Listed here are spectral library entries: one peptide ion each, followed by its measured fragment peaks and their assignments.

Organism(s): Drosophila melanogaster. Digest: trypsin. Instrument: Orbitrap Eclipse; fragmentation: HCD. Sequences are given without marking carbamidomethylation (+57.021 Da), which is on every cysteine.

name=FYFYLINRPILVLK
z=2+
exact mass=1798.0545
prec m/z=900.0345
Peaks
147.1127 (58.30) y1
185.1647 (54.20) int. LV-CO
213.1597 (78.47) int. LV
260.1971 (67.09) y2
283.1447 (99.90) a2
310.1586 (54.98)
311.1393 (100.00) b2
312.1557 (35.06)
326.2440 (26.54) int. ILV
359.2659 (15.97) y3
373.2813 (26.03)
425.2392 (25.93)
458.2074 (47.14) b3
472.1859 (17.72)
472.3494 (21.53) y4
630.4182 (57.23)
720.3740 (17.63)
745.4694 (16.22)
819.3702 (15.39)
952.6285 (35.23) y8
984.5905 (27.54)
1031.5210 (25.63)
1065.7125 (53.61) y9
1085.6367 (43.19)
1117.5809 (16.35) b8
1178.7953 (51.03) y10
1214.6774 (32.50)
1315.7255 (63.82)
1327.7174 (19.56) b10
1341.8589 (44.75) y11
1425.7750 (17.68)
1426.7609 (23.55)
1440.8010 (34.52) b11
1443.7853 (38.11)
1488.9266 (40.31) y12
1511.8749 (30.35) a12
1512.8766 (30.96) a12 isotope
1539.8695 (46.85) b12
1556.8674 (23.99)
1652.9557 (21.37) b13
//
How sure: high

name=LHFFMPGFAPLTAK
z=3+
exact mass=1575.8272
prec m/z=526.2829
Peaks
133.0856 (97.61)
136.0753 (26.61)
137.0959 (12.21)
147.1127 (15.06) y1
155.0702 (16.58)
155.0811 (17.31) int. PG
173.1275 (10.52)
177.1026 (12.83)
177.1116 (37.89)
181.6159 (24.13)
185.1170 (19.08)
185.1648 (11.58)
187.1439 (41.92) int. LT-CO
201.1226 (11.19) y2-NH3
211.1436 (19.82) int. PL
215.1390 (13.11) int. LT
227.2003 (59.96)
234.1238 (11.07)
251.1499 (32.28) b2
265.1705 (21.57) y5 2+
312.1911 (15.49) int. PLT
319.1969 (38.50) y3
327.2023 (11.01)
398.2188 (54.69) b3
451.2609 (12.96) y9 2+
460.1983 (19.07)
517.2942 (15.25) a4
517.6906 (13.01)
529.3339 (100.00) y5
545.2865 (52.29) b4
600.3706 (32.45) y6
667.3125 (11.05)
676.3268 (62.21) b5
682.3825 (35.99)
747.4416 (15.56) y7
804.4594 (47.61) y8
807.9702 (10.74)
830.3995 (30.59) b7
901.5144 (13.99) y9
1052.3954 (11.82)
//
How sure: high